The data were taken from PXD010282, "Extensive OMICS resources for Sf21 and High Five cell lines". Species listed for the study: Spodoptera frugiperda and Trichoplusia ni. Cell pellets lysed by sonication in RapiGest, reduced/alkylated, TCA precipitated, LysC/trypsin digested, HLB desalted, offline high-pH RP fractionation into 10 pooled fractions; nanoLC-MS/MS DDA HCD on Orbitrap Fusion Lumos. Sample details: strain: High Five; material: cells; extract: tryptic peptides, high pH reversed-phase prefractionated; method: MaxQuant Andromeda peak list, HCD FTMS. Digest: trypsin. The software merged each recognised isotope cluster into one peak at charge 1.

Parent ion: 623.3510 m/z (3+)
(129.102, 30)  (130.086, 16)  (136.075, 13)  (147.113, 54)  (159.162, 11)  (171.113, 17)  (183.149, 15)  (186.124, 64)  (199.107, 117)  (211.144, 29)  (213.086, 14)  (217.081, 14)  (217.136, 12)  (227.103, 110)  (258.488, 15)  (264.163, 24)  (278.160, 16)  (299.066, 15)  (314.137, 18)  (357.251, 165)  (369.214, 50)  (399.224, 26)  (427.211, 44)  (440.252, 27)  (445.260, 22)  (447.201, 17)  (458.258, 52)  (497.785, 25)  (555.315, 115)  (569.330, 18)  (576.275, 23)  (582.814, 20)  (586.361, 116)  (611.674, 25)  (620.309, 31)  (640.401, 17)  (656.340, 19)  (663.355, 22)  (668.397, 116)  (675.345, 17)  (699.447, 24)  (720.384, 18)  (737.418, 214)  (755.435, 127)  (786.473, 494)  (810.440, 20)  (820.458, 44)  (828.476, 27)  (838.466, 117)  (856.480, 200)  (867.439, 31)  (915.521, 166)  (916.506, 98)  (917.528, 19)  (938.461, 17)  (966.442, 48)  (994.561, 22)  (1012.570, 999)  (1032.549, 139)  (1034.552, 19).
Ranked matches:
* KLDTPISTPESIQTPIK (99%)
Modified residues: none
Calculated mass: 1867.0302 Da
Error: +0.5 ppm
Share of listed intensity explained: 80%
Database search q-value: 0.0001
Taxon: Trichoplusia ni
Assignments: 147.113: y1 | 357.251: y3 | 586.361: y5 | 699.447: y6 | 786.473: y7 | 915.521: y8 | 1012.570: y9 | 458.258: b4 | 555.315: b5 | 278.160: b5^2 | 668.397: b6 | 755.435: b7 | 856.480: b8 | 129.102: y1-H2O | 130.086: y1-NH3 | 569.330: y5-NH3 | 994.561: y9-H2O | 497.785: y9-H2O^2 | 440.252: b4-H2O | 737.418: b7-H2O | 369.214: b7-H2O^2 | 838.466: b8-H2O | 640.401: a6 | 171.113: internal TP-CO | 183.149: internal PI-CO | 199.107: internal TP | 211.144: internal PI | 217.081: internal DT | 227.103: internal PE | 314.137: internal DTP | 399.224: internal TPIS